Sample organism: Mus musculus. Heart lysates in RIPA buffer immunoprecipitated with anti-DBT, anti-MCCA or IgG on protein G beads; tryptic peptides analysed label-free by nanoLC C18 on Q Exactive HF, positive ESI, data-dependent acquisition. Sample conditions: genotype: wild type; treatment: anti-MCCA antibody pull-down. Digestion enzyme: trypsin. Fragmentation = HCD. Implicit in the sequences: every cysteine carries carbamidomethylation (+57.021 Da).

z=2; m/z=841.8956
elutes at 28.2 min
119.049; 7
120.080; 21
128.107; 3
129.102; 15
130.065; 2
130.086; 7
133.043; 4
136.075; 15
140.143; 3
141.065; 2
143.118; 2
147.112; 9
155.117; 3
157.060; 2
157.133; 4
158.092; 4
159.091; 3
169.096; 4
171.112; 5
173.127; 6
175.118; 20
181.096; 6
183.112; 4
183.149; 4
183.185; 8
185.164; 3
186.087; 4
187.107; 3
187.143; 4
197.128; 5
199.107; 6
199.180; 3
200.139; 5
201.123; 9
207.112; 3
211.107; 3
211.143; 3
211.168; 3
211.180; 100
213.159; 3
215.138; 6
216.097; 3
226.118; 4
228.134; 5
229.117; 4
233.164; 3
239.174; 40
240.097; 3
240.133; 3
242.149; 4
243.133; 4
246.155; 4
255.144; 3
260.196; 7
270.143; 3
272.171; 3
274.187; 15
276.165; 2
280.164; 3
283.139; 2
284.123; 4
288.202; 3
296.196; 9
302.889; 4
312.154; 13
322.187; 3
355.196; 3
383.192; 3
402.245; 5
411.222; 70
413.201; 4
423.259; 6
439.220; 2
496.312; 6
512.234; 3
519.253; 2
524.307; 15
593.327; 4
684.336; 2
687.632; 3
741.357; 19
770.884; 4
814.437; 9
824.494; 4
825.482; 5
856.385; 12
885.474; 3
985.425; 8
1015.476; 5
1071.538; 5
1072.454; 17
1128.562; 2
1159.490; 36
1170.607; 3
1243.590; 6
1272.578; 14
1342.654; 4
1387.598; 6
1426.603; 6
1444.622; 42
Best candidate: [+26.0157]-VLGDLSSEDGCTYLK [favoured]
Assigned peaks: 147.11 -> y1, 260.20 -> y2, 423.26 -> y3, 684.34 -> y5, 741.36 -> y6, 856.39 -> y7, 985.43 -> y8, 1072.45 -> y9, 1272.58 -> y11, 1387.60 -> y12, 1444.62 -> y13, 239.17 -> b2, 296.20 -> b3, 411.22 -> b4, 524.31 -> b5, 1159.49 -> b11, 129.10 -> y1-H2O, 130.09 -> y1-NH3, 1426.60 -> y13-H2O, 593.33 -> b6-H2O, 211.18 -> a2, 496.31 -> a5, 143.12 -> internal-LG-CO, 171.11 -> internal-LG, 173.13 -> internal-LS-CO, 183.11 -> internal-LS-H2O, 201.12 -> internal-LS, 229.12 -> internal-DL, 133.04 -> imm C(cam), 136.08 -> imm Y